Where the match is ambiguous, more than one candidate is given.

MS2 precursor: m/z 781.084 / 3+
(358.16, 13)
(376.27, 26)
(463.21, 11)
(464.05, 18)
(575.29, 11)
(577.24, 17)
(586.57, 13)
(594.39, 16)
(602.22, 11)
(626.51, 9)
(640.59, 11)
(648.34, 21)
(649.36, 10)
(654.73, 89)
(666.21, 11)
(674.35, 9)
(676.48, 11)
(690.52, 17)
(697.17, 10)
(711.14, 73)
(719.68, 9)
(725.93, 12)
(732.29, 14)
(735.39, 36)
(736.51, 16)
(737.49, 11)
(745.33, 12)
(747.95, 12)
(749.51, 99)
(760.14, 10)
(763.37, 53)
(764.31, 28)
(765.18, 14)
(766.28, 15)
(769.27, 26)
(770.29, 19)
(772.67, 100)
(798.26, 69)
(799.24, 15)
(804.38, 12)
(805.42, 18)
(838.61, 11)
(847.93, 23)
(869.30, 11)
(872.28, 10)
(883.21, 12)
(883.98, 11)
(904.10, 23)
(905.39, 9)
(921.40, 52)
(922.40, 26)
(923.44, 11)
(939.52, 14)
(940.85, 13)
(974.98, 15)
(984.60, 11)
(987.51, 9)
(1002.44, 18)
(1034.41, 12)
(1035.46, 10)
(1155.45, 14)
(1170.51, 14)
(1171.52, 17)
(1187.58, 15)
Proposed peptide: (tmt)-YQEIPFYHIWSGSQK(tmt) (confident)
Molecular formula: C106[13C]8H163N23[15N]2O28
Monoisotopic mass: 2340.2308 Da
Share of listed intensity explained: 38%
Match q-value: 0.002
Source protein: Netrin receptor UNC5B (UNC5B, Q8IZJ1)
Organism: Homo sapiens
Observed mass: 2340.230 Da
Peak assignments: 376.27 (y(1)), 586.57 (y(8)(2+)), 648.34 (y(4)), 649.36 (y(4) iso1), 654.73 (b(8)(2+)), 711.14 (b(9)(2+)), 735.39 (y(5)), 736.51 (y(5) iso1), 745.33 (b(4)-H2O), 763.37 (b(4)), 764.31 (b(4) iso1), 804.38 (b(10)(2+)), 847.93 (b(11)(2+)), 921.40 (y(6)), 922.40 (y(6) iso1), 1170.51 (b(7)), 1171.52 (y(8))

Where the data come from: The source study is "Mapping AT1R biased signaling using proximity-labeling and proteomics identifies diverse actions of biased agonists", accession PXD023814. The specimen is from Homo sapiens. Doxycycline-induced AT1R-APEX cells, biotin-phenol/H2O2 labeling, TCA precipitation, streptavidin enrichment, LysC/trypsin on-bead digestion, SL-TMT labeling and pooling, Sep-Pak C18; Orbitrap Fusion / Fusion Lumos LC-MS/MS. Conditions of this sample: material: cells (streptavidin-enriched proximity-labeled proteins); genotype: doxycycline-inducible AT1R-APEX overexpression; extract: biotin-streptavidin enrichment; method: TMT multiplexed labeling, Orbitrap. Cleaved with trypsin. Precursor fragmentation: CID. Fragment m/z values are accurate only to about 0.5.